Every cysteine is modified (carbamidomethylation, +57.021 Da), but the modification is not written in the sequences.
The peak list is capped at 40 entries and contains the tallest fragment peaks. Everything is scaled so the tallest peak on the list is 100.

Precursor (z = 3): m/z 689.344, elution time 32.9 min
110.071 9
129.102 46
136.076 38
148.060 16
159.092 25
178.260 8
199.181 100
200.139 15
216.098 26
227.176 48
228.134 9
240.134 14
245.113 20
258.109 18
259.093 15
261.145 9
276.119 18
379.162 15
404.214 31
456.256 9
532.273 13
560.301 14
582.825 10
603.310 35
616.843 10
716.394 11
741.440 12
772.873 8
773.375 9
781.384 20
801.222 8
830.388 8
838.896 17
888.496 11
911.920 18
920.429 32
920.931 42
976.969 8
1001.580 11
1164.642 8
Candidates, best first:
#1 LLYDWSDKNTNIAQKQE | 99%
Mods: none
Elemental formula: C91H140N24O31
Theoretical neutral mass: 2065.0116 Da
Explained intensity: 74%
Bonds covered: 10 of 16
Measured neutral mass: 2065.010 Da
Residues the ladder does not order: W5-N11
Fragment matches:
ion	m/z
imm. Y	136.076
y1	148.060
imm. W	159.092
a2	199.181
internal NI-CO	200.139
internal NT	216.098
b2	227.176
internal NI	228.134
y2-H2O	258.109
y2-NH3	259.093
y2	276.119
y3	404.214
internal AQKQ	456.256
y4	532.273
y5	603.310
y6	716.394
y13-NH3++	772.873
y13-NH3++ isotope	773.375
y13++	781.384
y14-NH3++	830.388
y14++	838.896
y15-NH3++	911.920
y15++	920.429
y15++ isotope	920.931
y16++	976.969

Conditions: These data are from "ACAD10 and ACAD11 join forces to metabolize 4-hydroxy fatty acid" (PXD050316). The sample is from Homo sapiens. The study examines how ACAD10 and ACAD11 metabolize 4-hydroxy fatty acids and how ACAD10 is internally cleaved during maturation. This dataset contains proteomic analysis of HA-tagged ACAD10 pulled down from HepG2 cells, used to map the internal cleavage site of ACAD10 by searching with trypsin or GluC (semi-specific) digestion settings. Digestion was done with Glu-C. Data were collected with HCD fragmentation on Orbitrap Fusion Lumos.